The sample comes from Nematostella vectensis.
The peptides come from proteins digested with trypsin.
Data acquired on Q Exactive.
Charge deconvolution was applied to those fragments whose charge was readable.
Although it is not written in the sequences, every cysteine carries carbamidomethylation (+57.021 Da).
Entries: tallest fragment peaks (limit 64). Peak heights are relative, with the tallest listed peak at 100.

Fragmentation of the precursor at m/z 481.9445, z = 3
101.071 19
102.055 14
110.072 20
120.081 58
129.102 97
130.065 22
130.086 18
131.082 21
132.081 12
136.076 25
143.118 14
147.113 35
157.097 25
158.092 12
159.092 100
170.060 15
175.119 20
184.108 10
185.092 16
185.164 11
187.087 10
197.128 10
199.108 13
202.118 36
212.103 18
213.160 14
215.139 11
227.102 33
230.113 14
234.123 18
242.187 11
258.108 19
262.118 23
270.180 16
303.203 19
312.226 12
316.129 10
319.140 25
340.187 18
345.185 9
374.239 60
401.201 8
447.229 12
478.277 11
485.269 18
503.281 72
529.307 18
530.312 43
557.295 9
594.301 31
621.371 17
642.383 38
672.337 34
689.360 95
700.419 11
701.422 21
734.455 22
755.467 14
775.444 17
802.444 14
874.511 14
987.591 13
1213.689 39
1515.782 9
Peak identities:
y1+ +K 147.113
y3+ +GV 303.203
y4+ +A 374.239
y5+ +E 503.281
y6+ +W 689.360
y6++ 345.185
y7+ +L 802.444
b2+ +LK 242.187
b6+ 642.383
b7+ +L 755.467
y1-H2O+ 129.102
y1-NH3+ 130.086
y5-H2O+ 485.269
y6-NH3+ 672.337
internal EAG 258.108
internal LASE 401.201
Imm-E 102.055
Imm-W 159.092
Best hit: LKLASELWEAGVK, very high
Modifications: none
Error: -1.1 ppm
Share of listed intensity explained: 44%
Bond coverage: 7 of 12
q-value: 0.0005
Organism: Nematostella vectensis